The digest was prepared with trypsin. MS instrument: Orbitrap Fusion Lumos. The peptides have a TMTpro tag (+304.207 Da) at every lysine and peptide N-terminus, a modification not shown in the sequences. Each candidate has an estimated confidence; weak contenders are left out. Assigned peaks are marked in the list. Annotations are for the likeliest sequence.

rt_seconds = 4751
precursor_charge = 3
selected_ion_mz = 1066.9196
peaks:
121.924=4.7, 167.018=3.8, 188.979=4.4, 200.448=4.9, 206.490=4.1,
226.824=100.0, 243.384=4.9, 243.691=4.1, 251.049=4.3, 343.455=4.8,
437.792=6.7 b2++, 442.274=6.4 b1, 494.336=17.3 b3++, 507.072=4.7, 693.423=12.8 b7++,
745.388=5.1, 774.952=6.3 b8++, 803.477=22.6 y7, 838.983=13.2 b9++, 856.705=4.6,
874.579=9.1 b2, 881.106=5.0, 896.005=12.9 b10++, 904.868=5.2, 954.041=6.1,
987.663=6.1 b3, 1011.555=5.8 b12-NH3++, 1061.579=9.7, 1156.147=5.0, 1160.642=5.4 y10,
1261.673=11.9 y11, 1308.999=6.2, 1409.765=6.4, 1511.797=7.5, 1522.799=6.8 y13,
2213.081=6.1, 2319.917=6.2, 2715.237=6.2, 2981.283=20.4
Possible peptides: {"HKIPTAEYQNFTEVEPALAYLR": "90%"}
PTMs: only the fixed ones
Formula: C135[13C]14H230N32[15N]4O41
Calculated mass: 3197.7370 Da
Matched intensity: 37%
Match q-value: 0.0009